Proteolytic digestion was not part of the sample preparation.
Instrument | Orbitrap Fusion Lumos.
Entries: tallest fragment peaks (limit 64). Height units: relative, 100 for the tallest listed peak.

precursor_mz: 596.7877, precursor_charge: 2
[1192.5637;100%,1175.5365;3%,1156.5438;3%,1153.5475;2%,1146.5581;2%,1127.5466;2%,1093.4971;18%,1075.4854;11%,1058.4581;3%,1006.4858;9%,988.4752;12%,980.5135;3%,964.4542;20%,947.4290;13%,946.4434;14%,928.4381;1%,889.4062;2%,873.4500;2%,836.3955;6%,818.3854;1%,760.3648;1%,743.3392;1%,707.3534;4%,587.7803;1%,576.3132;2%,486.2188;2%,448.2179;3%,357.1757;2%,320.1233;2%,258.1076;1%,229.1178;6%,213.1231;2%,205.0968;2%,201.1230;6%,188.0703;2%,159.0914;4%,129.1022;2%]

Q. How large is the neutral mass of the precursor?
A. 1191.561 Da, calculated as (m/z − 1.00728) × 2.

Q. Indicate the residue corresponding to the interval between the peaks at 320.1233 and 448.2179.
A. With a residue mass of 128.0950, lysine (K) matches the gap of 128.0946.

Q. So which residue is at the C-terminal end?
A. It is tryptophan (W).

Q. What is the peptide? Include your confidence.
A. VEQEMKKDW
Match probability: 0.99
Other possibilities: nothing close

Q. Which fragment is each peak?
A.
159.09: Imm-W
201.12: a2
205.10: y1
229.12: b2
258.11: int. EQ
320.12: y2
357.18: b3
448.22: y3
486.22: b4
576.31: y4
587.78: p-H2O++
707.35: y5
818.39: y6-H2O
836.40: y6
873.45: b7
946.44: y7-H2O
947.43: y7-NH3
964.45: y7
988.48: b8
1075.49: y8-H2O
1093.50: y8
1192.56: p

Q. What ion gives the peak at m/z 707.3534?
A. The signal at m/z 707.3534 is annotated y5: the last 5 residues (MKKDW), charge 1+.

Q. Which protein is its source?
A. 26S proteasome non-ATPase regulatory subunit 6 (PSMD6, Q15008), residues 278 to 286.

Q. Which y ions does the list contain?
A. y1, y2, y3, y4, y5, y6, y7 and y8.